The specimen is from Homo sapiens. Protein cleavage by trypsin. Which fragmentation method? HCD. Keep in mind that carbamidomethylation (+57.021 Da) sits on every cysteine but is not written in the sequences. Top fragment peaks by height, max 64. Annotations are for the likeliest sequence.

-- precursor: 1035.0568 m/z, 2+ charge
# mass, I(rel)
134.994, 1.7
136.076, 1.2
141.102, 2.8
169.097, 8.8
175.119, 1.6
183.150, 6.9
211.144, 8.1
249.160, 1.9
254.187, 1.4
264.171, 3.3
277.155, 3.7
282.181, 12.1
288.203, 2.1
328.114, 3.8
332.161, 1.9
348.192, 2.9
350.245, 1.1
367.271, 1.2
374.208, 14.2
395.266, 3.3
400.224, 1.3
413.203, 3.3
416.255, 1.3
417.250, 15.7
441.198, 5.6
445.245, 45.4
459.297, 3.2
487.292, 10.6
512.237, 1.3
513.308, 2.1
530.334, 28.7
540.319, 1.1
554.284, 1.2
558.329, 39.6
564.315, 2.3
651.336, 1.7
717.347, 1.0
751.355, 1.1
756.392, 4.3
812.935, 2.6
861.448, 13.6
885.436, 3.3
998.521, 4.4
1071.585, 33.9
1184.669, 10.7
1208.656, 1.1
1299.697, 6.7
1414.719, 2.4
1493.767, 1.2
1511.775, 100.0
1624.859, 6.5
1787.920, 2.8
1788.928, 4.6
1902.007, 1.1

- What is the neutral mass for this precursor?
  It is 2068.099 Da, since (m/z − 1.00728) × 2 gives that value.

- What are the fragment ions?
  y1 +R 175.12, y2 +L 288.20, y3 +E 417.25, y4 +F 564.32, y7 +PAE 861.45, y9 +PI 1071.59, y10 +I 1184.67, y11 +D 1299.70, y12 +D 1414.72, y13 +P 1511.78, y13++ 756.39, y14 +I 1624.86, y14++ 812.94, y15 +Y 1787.92, b2 +AP 169.10, b3 +I 282.18, b4 +Y 445.25, b5 +I 558.33, b8 +PDD 885.44, b9 +I 998.52, b11 +PI 1208.66, y3-NH3 400.22, y13-H2O 1493.77, b3-H2O 264.17, b5-H2O 540.32, a2 141.10, a3 254.19, a5 530.33, PI-CO internal 183.15, PI internal 211.14, IY-CO internal 249.16, IY internal 277.16, PDD internal 328.11, PIY internal 374.21, IPDD internal 441.20, PIYI internal 487.29, PDDIPI internal 651.34, Imm-Y 136.08, y15 M+1 1788.93

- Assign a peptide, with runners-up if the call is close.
  APIYIPDDIPIPAEFELR
How sure: secure

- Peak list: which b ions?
  b2, b3, b4, b5, b8, b9 and b11.

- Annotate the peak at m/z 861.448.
  m/z 861.448 is labelled y7, which refers to the last 7 residues (PAEFELR), charge 1+.